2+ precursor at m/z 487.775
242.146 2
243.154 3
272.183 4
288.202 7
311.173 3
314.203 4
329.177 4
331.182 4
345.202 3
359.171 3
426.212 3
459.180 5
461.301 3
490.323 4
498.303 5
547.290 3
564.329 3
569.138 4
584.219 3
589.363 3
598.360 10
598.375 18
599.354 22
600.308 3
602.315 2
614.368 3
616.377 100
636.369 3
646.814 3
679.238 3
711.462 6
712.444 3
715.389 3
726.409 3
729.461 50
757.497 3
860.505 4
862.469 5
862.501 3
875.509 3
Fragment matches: 288.20 = y(2) +IR; 616.38 = y(5) +QSI; 729.46 = y(6) +L; 860.51 = y(7) +M; 359.17 = b(4); 598.36 = y(5)-18; 599.35 = y(5)-17; 331.18 = a(4)
ID: GGMLQSIIR
Match confidence: 0.99
Other contenders: none close
Modifications: none; Formula: C41H75N13O12S; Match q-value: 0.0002; Source protein: ABC1 family protein MCP2 homolog (SPBC15C4.02, O60111); Location: 452-460; Taxon: Schizosaccharomyces pombe; Precursor neutral mass: 973.535 Da

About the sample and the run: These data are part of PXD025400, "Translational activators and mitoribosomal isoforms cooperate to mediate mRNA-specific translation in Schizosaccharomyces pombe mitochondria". Sample from Schizosaccharomyces pombe 927. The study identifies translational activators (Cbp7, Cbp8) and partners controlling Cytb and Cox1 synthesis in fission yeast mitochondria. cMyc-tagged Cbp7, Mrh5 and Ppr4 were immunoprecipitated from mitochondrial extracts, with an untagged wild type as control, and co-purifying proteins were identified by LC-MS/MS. Sample conditions: material: mitochondria; extract: anti-cMyc immunoprecipitate. The peptides result from digestion with trypsin. Data acquired on timsTOF Pro.